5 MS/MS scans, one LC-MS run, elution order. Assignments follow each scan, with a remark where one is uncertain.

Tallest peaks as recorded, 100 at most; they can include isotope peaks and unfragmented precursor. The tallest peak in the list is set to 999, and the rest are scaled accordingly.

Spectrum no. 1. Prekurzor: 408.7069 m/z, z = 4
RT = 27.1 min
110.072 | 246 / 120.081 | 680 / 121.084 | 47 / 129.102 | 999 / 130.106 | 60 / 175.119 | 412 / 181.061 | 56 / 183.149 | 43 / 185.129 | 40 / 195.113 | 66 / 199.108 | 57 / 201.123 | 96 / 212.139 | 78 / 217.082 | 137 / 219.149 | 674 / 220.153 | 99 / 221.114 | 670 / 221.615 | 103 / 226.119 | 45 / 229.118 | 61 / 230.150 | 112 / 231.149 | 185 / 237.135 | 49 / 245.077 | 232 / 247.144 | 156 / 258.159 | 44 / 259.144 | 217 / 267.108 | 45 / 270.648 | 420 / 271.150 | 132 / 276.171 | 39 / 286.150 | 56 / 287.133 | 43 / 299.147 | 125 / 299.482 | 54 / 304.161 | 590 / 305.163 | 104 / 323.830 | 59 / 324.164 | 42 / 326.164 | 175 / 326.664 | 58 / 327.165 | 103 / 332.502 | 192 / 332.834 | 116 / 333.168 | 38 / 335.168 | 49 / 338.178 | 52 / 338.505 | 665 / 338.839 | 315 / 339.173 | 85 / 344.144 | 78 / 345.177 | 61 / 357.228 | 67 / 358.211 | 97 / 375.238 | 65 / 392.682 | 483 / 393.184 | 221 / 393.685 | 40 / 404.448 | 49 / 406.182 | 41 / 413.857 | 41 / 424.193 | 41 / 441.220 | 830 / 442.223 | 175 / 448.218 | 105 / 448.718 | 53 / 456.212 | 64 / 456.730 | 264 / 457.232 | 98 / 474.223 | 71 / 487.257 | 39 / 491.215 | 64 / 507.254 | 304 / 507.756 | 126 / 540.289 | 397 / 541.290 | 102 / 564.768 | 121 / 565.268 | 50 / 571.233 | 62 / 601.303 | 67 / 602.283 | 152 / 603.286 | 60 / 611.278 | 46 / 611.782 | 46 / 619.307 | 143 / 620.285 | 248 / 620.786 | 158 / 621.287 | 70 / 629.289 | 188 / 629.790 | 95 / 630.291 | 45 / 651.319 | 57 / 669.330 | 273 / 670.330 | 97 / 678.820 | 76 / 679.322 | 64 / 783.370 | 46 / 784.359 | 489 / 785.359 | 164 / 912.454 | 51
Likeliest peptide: KFVEDTKN[+0.9840]EVHER (99%)
Calculated monoisotopic mass: 1630.7951 Da; Observed mass: 1630.798 Da
Fragment assignments:
  110.072 Imm-H
  120.081 Imm-F
  121.084 Imm-F iso1
  175.119 y1+
  201.123 internal VE-CO
  212.139 internal TK-H2O
  217.082 internal DT
  219.149 internal FV-CO
  220.153 internal FV-CO iso1
  221.114 y3++
  221.615 y3++ iso1
  229.118 internal VE
  230.150 internal TK
  237.135 internal VH
  245.077 internal ED
  247.144 internal FV
  258.159 b2-H2O+
  259.144 b2-NH3+
  267.108 internal HE
  270.648 y4++
  271.150 y4++ iso1
  276.171 b2+
  286.150 y2-H2O+
  287.133 y2-NH3+
  304.161 y2+
  305.163 y2+ iso1
  326.164 y5-H2O++
  326.664 y5-H2O++ iso1
  327.165 internal DTK-H2O
  335.168 y5++
  338.505 y8+++
  338.839 y8+++ iso1
  339.173 y8+++ iso2
  344.144 internal VED
  345.177 internal DTK
  357.228 b3-H2O+
  358.211 b3-NH3+
  375.238 b3+
  392.682 y6++
  393.184 y6++ iso1
  393.685 y6++ iso2
  404.448 precursor-NH3++++
  424.193 y3-NH3+
  441.220 y3+
  442.223 y3+ iso1
  448.218 y7-NH3++
  448.718 y7-NH3++ iso1
  456.730 y7++
  457.232 y7++ iso1
  474.223 internal EDTK
  487.257 b4-NH3+
  491.215 internal FVED
  507.254 y8++
  507.756 y8++ iso1
  540.289 y4+
  541.290 y4+ iso1
  564.768 y9++
  565.268 y9++ iso1
  601.303 b5-H2O+
  602.283 b5-NH3+
  603.286 b5-NH3+ iso1
  619.307 b5+
  620.285 y10-H2O++
  620.786 y10-H2O++ iso1
  621.287 y10-H2O++ iso2
  629.289 y10++
  629.790 y10++ iso1
  630.291 y10++ iso2
  651.319 y5-H2O+
  669.330 y5+
  670.330 y5+ iso1
  678.820 y11++
  679.322 y11++ iso1
  784.359 y6+
  785.359 y6+ iso1
  912.454 y7+

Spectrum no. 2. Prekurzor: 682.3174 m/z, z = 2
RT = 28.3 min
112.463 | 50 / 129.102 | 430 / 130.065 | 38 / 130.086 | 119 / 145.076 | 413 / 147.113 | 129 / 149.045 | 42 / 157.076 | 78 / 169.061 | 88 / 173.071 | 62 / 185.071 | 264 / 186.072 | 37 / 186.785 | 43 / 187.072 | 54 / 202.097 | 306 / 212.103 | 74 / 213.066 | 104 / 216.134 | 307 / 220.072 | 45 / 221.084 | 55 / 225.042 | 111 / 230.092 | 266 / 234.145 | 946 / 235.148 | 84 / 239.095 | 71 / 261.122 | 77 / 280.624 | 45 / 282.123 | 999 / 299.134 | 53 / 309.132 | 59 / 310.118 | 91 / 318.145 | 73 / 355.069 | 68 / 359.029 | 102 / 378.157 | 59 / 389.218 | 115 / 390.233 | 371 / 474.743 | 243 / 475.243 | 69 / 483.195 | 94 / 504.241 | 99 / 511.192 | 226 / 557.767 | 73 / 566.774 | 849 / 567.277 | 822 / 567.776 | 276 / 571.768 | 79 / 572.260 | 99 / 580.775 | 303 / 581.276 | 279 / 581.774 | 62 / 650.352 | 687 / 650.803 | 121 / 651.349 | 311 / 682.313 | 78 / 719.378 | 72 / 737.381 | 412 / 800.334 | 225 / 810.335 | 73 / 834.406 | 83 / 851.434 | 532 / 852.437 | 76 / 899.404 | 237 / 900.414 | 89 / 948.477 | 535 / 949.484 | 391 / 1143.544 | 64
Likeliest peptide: [+43.0058]-EGWPNSPYGVSK (99%)
Calculated monoisotopic mass: 1362.6204 Da; Observed mass: 1362.620 Da
Fragment assignments:
  129.102 y1-H2O+
  130.086 y1-NH3+
  147.113 y1+
  216.134 y2-H2O+
  234.145 y2+
  235.148 y2+ iso1
  299.134 internal PNS
  318.145 internal PYG
  390.233 y4+
  474.743 y9++
  475.243 y9++ iso1
  504.241 internal PYGVS
  650.352 y6+
  651.349 y6+ iso1
  682.313 precursor++
  719.378 y7-H2O+
  737.381 y7+
  834.406 y8-NH3+
  851.434 y8+
  852.437 y8+ iso1
  948.477 y9+
  949.484 y9+ iso1

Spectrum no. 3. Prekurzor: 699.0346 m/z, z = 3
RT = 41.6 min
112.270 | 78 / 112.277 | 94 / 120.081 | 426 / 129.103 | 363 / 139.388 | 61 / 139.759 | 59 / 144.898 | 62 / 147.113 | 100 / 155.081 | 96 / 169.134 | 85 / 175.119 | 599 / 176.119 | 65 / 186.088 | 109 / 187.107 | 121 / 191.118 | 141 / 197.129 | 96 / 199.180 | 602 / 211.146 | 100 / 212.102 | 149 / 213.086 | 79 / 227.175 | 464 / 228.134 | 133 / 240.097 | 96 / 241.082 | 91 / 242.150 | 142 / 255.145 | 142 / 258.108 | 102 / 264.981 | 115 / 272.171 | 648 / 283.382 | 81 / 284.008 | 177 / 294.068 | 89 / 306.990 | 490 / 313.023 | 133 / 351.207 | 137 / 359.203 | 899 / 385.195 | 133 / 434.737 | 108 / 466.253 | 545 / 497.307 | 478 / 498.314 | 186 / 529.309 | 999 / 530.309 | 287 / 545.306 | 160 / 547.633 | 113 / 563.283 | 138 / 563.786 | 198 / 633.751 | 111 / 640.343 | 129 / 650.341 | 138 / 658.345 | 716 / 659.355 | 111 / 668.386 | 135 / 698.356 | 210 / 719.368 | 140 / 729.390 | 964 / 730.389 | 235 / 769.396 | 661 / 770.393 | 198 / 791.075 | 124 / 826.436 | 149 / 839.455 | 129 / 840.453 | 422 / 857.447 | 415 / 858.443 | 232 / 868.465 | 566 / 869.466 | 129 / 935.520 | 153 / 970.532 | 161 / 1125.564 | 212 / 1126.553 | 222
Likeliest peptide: DVARGQAAVQQ[+0.9840]LQAEGLSPR (60%); or DVARGQAAVQ[+0.9840]QLQAEGLSPR (35%)
The site of the modification is ambiguous.
Observed mass: 2094.082 Da
Fragment assignments (top candidate):
  175.119 y1+
  186.088 internal GQ
  187.107 a2+
  228.134 y4-NH3++
  242.150 internal LQ
  255.145 y2-NH3+
  258.108 internal QQ[+0.9840]
  272.171 y2+
  359.203 y3+
  434.737 b9++
  529.309 y5+
  530.309 y5+ iso1
  563.283 b11++
  640.343 y6-H2O+
  658.345 y6+
  719.368 b14++
  729.390 y7+
  730.389 y7+ iso1
  769.396 b8+
  770.393 b8+ iso1
  857.447 y8+
  858.443 y8+ iso1
  868.465 b9+
  869.466 b9+ iso1
  970.532 y9+
  1125.564 b11+

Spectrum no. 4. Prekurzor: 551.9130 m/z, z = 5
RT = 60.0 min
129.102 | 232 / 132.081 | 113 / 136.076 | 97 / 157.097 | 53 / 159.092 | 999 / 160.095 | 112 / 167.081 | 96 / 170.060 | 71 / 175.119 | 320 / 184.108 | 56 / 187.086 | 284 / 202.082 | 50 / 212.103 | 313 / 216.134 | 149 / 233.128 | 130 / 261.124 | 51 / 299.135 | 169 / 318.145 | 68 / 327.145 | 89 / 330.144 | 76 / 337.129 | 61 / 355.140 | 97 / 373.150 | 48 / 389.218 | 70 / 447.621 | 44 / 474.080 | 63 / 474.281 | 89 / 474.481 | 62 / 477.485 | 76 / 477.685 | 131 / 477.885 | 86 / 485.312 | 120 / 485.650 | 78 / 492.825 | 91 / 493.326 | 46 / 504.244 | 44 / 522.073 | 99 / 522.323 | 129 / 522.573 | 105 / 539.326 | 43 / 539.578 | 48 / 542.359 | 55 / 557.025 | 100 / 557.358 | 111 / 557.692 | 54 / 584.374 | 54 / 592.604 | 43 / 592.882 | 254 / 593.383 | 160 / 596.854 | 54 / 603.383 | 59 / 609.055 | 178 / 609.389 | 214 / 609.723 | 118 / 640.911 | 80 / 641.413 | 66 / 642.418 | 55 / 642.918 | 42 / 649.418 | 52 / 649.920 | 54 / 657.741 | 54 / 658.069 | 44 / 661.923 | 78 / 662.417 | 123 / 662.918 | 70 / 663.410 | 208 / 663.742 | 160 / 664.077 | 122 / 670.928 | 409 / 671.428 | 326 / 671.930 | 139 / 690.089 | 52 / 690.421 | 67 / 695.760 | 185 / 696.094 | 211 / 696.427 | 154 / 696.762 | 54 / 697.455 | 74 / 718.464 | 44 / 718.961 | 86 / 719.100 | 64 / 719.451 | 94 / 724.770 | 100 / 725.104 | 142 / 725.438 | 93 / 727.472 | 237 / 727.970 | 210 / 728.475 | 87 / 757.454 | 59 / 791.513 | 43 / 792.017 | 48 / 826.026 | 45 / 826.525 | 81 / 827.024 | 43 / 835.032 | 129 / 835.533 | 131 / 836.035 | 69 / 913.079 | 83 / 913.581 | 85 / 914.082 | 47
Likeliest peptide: EGWPNSPYGVSKLGVTVLSRILARR (99%)
Calculated monoisotopic mass: 2754.5293 Da; Observed mass: 2754.529 Da
Fragment assignments:
  129.102 internal GV-CO
  136.076 Imm-Y
  157.097 internal GV
  159.092 Imm-W
  160.095 Imm-W iso1
  175.119 y1+
  184.108 internal PN-CO
  202.082 internal NS
  212.103 internal PN
  216.134 internal SK
  233.128 internal PY-CO
  261.124 internal PY
  299.135 internal PNS
  318.145 internal PYG
  355.140 b3-H2O+
  373.150 b3+
  447.621 y12+++
  477.485 y22^5
  477.685 y22^5 iso1
  477.885 y22^5 iso2
  485.312 y13+++
  485.650 y13+++ iso1
  492.825 y8++
  493.326 y8++ iso1
  504.244 internal PYGVS
  542.359 y9++
  557.025 y15+++
  557.358 y15+++ iso1
  557.692 y15+++ iso2
  584.374 y10-NH3++
  592.882 y10++
  593.383 y10++ iso1
  609.055 y17+++
  609.389 y17+++ iso1
  609.723 y17+++ iso2
  661.923 y12-H2O++
  662.417 y12-NH3++
  662.918 y12-NH3++ iso1
  663.410 y18+++
  663.742 y18+++ iso1
  664.077 y18+++ iso2
  670.928 y12++
  671.428 y12++ iso1
  671.930 y12++ iso2
  695.760 y19+++
  696.094 y19+++ iso1
  696.427 y19+++ iso2
  696.762 y19+++ iso3
  718.464 y13-H2O++
  718.961 y13-NH3++
  724.770 y20+++
  725.104 y20+++ iso1
  725.438 y20+++ iso2
  727.472 y13++
  727.970 y13++ iso1
  728.475 y13++ iso2
  791.513 y14++
  792.017 y14++ iso1
  826.026 y15-H2O++
  826.525 y15-NH3++
  827.024 y15-NH3++ iso1
  835.032 y15++
  835.533 y15++ iso1
  836.035 y15++ iso2
  913.079 y17++
  913.581 y17++ iso1
  914.082 y17++ iso2

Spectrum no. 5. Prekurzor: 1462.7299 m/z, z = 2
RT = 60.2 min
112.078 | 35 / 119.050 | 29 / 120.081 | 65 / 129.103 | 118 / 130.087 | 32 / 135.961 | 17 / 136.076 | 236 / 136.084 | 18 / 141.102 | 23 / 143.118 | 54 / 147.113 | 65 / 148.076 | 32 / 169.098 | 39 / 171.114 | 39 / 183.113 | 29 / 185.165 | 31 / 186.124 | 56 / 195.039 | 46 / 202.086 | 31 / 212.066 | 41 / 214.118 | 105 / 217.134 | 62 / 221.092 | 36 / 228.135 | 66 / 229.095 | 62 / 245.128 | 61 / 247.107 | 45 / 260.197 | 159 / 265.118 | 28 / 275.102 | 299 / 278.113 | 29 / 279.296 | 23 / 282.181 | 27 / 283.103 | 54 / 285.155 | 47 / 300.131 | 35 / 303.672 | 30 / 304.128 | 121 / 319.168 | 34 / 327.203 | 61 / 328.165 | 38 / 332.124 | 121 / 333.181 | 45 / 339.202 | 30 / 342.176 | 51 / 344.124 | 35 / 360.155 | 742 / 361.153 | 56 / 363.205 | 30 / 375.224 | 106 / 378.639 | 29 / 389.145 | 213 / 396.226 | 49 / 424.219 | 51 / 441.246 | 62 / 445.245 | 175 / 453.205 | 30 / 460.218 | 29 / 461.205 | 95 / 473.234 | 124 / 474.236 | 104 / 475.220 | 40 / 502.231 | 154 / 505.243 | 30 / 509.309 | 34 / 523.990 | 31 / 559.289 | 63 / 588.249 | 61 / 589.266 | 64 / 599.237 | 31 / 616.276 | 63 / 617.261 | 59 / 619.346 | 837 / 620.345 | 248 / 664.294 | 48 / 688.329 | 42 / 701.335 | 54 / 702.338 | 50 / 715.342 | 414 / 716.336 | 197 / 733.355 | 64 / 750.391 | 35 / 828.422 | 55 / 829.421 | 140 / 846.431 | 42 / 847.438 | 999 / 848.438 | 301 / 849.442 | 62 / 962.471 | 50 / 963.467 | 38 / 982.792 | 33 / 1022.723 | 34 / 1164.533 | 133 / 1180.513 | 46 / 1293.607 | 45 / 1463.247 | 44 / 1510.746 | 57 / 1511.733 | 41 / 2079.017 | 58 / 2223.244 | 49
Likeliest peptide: EYGGLNVLVNNAAVAFKSDDPMPFDIK (90%)
Calculated monoisotopic mass: 2923.4426 Da; Observed mass: 2923.445 Da
Fragment assignments:
  120.081 Imm-F
  129.103 y1-H2O+
  130.087 y1-NH3+
  136.076 Imm-Y
  143.118 internal GL-CO
  147.113 y1+
  171.114 internal GL
  186.124 internal NV-CO
  214.118 internal NV
  217.134 internal PF-CO
  221.092 internal YG
  228.135 internal LN
  229.095 internal NN
  245.128 internal PF
  260.197 y2+
  265.118 a2+
  275.102 b2-H2O+
  278.113 internal YGG
  285.155 internal GLN
  300.131 internal NNA
  327.203 internal LNV
  328.165 internal VNN
  332.124 b3-H2O+
  342.176 internal GGLN
  360.155 internal PFD
  363.205 internal FKS
  375.224 y3+
  389.145 b4-H2O+
  441.246 internal LVNN
  502.231 b5-H2O+
  588.249 internal PMPFD
  616.276 b6-H2O+
  617.261 b6-NH3+
  619.346 y5+
  620.345 y5+ iso1
  701.335 internal PMPFDI
  715.342 b7-H2O+
  716.336 b7-NH3+
  733.355 b7+
  750.391 y6+
  828.422 b8-H2O+
  829.421 b8-NH3+
  846.431 b8+
  847.438 y7+
  848.438 y7+ iso1
  849.442 y7+ iso2
  962.471 y8+
  963.467 y8+ iso1
  1164.533 y10+
  1510.746 y13+
  2079.017 y19+

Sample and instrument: The sample was obtained from Homo sapiens. Digestion of the proteins employed trypsin. Fragmented by HCD.